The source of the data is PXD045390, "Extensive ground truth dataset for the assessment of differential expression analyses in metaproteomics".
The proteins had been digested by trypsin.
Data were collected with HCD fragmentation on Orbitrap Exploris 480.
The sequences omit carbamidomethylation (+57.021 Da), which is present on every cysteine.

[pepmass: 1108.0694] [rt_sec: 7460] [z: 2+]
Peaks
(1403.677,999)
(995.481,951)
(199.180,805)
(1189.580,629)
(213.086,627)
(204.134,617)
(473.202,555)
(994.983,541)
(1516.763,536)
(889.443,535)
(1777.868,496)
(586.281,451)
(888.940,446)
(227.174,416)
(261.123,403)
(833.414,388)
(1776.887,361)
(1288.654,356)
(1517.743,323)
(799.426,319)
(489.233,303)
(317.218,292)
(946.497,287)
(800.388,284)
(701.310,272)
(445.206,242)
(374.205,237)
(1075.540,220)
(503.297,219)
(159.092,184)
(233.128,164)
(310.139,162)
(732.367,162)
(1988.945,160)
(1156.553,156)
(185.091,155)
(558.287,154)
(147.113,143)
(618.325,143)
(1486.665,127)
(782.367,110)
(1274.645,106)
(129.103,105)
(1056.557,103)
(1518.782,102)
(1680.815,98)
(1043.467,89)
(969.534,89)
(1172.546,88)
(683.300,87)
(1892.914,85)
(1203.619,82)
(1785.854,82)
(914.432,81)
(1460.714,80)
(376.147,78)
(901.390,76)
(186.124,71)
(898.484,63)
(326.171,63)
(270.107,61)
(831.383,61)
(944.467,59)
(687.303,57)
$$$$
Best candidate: LIPDPYIDVNEITNDWIGK
Match confidence: confident
Modifications: none; Chemical formula: C102H155N23O32; Calculated monoisotopic mass: 2214.1208 Da; Explained intensity: 75%; Backbone bonds with an ion: 15 of 18; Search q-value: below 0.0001; Stretches of unproven order: P3-D4, P5-Y6
Peak annotations: y12 = 1403.677; y17^2 isotope = 995.481; a2 = 199.180; y10 = 1189.580; int. PD = 213.086; y2 = 204.134; int. PDPY = 473.202; y17^2 = 994.983; y13 = 1516.763; y15^2 isotope = 889.443; y15^2 = 888.940; b2 = 227.174; int. PY = 261.123; y7 = 833.414; y15 = 1776.887; y11 = 1288.654; int. DPYI = 489.233; y3 = 317.218; y8 = 946.497; int. PDPYID = 701.310; int. PYI = 374.205; y9 = 1075.540; y4 = 503.297; imm W = 159.092; int. PY-CO = 233.128; int. PDP = 310.139; y6 = 732.367; y17 = 1988.945; int. PD-CO = 185.091; y1 = 147.113; y5 = 618.325; y1-H2O = 129.103; y10-NH3 = 1172.546; int. DPY = 376.147; y2-H2O = 186.124; int. IPD = 326.171